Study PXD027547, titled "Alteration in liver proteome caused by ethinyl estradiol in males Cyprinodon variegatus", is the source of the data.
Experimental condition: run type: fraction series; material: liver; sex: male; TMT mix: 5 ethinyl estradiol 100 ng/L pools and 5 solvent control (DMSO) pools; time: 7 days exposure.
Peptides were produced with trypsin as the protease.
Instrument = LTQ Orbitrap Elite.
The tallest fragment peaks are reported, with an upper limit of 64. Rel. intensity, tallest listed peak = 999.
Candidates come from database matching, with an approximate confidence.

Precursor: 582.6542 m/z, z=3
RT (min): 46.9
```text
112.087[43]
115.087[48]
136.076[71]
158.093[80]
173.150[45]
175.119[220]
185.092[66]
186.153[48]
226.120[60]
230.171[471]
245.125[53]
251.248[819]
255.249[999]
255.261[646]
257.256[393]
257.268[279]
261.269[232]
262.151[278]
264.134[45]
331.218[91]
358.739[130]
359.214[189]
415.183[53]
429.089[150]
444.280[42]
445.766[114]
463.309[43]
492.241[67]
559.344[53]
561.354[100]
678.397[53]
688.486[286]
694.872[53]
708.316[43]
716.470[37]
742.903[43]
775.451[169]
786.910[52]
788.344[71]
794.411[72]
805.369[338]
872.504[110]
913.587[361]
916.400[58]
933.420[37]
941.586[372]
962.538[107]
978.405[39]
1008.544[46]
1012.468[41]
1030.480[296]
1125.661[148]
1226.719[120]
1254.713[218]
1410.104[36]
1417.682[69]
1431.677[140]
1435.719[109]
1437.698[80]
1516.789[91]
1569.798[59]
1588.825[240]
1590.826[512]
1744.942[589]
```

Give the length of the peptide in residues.
Its length is 11 residues.

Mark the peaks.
{"y_1 +R": 175.119, "y_2 +S": 262.151, "y_4 +TE": 492.241, "y_6 +SE": 708.316, "y_7 +P": 805.369, "y_8 +Q": 933.420, "y_9 +P": 1030.480, "b_1 +(+229.16)-E": 359.214, "b_2 +K(+229.16)": 716.470, "b_2++": 358.739, "b_4 +PQ": 941.586, "b_6 +PS": 1125.661, "b_7 +E": 1254.713, "b_9++ +TE": 742.903, "y_1-NH3": 158.093, "y_2-NH3": 245.125, "y_7-NH3": 788.344, "y_8-NH3": 916.400, "y_9-H2O": 1012.468, "a_1": 331.218, "a_4": 913.587, "a_7": 1226.719, "internal PSET": 415.183, "immonium R-NH3": 112.087, "intact tag": 230.171}

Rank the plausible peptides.
(+229.16)-EK(+229.16)PQPSETESR 99%

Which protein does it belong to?
Zgc:136439 (A0A3Q2E7J9), residues 180 to 190.

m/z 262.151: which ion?
m/z 262.151, ion y_2, the last 2 residues (SR), charge 1+.

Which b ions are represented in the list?
b1, b2, b4, b6, b7 and b9.

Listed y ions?
y1, y2, y4, y6, y7, y8 and y9.